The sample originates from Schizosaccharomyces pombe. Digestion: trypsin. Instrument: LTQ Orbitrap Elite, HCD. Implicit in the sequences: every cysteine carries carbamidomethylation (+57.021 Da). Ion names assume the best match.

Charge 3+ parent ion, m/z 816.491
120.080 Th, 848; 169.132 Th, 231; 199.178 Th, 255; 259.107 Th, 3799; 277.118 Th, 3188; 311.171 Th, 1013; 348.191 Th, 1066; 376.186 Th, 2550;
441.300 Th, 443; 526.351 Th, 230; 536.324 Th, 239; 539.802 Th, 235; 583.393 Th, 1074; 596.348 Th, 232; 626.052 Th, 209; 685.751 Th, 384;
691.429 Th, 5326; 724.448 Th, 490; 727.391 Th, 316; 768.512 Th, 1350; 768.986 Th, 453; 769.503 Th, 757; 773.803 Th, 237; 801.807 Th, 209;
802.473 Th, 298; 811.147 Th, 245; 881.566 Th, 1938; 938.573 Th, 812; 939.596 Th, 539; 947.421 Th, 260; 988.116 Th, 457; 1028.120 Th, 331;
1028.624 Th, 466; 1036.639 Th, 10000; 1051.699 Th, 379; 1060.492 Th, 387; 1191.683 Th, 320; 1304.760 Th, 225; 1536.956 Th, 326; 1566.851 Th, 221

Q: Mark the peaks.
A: {"583.393": "y5", "768.512": "y7 +GK", "441.300": "y8++ +I", "1051.699": "y10 +GL", "526.351": "y10++", "1536.956": "y14", "768.986": "y14++", "881.566": "y16++ +PK", "938.573": "y17++ +N", "988.116": "y18++ +V", "1036.639": "y19++ +P", "691.429": "y19+++", "724.448": "y20+++ +V", "277.118": "b2 +[+42.0106]-SF", "376.186": "b3 +V", "727.391": "b13++", "1566.851": "b14 +L", "1028.120": "y19-NH3++", "259.107": "b2-H2O", "348.191": "a3", "311.171": "internal PVN", "120.080": "imm F", "1028.624": "y19-NH3++ isotope"}

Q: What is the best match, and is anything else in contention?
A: [+42.0106]-SFVPVNPKPFLQGLIGKPVLVR (confidence 0.99)